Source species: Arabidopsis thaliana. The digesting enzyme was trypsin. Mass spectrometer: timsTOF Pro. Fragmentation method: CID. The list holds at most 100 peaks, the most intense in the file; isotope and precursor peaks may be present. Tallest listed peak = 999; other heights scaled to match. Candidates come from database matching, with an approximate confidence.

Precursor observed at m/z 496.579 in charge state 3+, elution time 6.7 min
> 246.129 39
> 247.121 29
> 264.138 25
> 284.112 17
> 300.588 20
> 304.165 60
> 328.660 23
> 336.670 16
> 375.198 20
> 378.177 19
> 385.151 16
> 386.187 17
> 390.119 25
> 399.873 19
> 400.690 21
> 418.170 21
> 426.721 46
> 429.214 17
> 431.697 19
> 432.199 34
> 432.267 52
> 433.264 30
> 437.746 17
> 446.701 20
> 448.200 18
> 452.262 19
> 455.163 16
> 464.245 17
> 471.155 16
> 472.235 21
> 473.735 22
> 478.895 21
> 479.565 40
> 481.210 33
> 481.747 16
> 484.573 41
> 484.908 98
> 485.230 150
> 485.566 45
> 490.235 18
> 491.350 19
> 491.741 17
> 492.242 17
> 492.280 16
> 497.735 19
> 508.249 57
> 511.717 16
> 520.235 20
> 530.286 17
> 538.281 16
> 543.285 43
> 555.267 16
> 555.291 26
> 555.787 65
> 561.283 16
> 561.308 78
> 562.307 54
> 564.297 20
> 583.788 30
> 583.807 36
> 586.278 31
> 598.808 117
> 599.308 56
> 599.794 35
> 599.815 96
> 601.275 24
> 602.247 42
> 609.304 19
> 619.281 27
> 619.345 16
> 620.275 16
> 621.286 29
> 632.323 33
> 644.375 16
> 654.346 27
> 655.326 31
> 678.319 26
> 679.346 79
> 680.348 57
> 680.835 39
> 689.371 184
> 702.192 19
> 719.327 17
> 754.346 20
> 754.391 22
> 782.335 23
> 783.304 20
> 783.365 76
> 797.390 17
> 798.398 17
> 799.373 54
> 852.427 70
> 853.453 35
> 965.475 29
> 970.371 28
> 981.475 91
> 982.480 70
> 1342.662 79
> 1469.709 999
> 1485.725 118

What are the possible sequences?
#1 QYSKEYQEKER (prob. 99%)

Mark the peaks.
y5 = 689.371, y9++ = 598.808, y7 = 981.475, y10-NH3 = 1342.662, y4 = 561.308, y6 = 852.427, y7 13C = 982.480, y2 = 304.165, int(YSKE) = 508.249, y9++ 13C = 599.308, b6 = 799.373, y4 13C = 562.307, y3 = 432.267, y6++ = 426.721, b9-H2O++ = 583.788, b5-NH3 = 619.281, y8++ = 555.291, a2 = 264.138, b8-NH3++ = 520.235, b4-NH3 = 490.235, y5-NH3++ = 336.670

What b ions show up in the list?
b6.

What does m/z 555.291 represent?
Peak m/z 555.291 -> y8++: the last 8 residues (KEYQEKER), charge 2+.

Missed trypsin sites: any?
2: after K4 and K9.